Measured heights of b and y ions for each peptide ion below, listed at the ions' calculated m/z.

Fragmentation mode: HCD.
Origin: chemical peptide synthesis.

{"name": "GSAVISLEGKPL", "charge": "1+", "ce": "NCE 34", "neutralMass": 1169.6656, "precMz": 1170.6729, "peaks": [[145.061, 1, "b2"], [216.098, 30, "b3"], [229.155, 45, "y2"], [315.166, 100, "b4"], [357.250, 9, "y3"], [414.271, 9, "y4"], [428.250, 24, "b5"], [515.282, 32, "b6"], [543.314, 5, "y5"], [628.366, 8, "b7"], [656.398, 2, "y6"], [743.430, 5, "y7"], [757.409, 3, "b8"], [814.430, 2, "b9"], [942.525, 2, "b10"], [1039.578, 6, "b11"]]}

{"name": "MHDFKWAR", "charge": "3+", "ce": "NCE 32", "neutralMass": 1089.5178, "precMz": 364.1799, "peaks": [[175.119, 66, "y1"], [216.621, 1, "y3^2"], [246.156, 43, "y2"], [269.107, 47, "b2"], [280.669, 6, "y4^2"], [354.203, 5, "y5^2"], [384.134, 44, "b3"], [411.716, 2, "y6^2"], [432.235, 100, "y3"], [480.246, 11, "y7^2"], [531.202, 2, "b4"], [560.330, 24, "y4"], [707.399, 21, "y5"], [822.426, 21, "y6"]]}

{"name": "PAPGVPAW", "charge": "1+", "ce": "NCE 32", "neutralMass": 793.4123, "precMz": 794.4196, "peaks": [[169.097, 40, "b2"], [205.097, 10, "y1"], [266.150, 4, "b3"], [276.134, 13, "y2"], [323.171, 38, "b4"], [373.187, 100, "y3"], [422.240, 51, "b5"], [472.255, 3, "y4"], [590.330, 2, "b7"], [626.330, 39, "y6"], [697.367, 3, "y7"]]}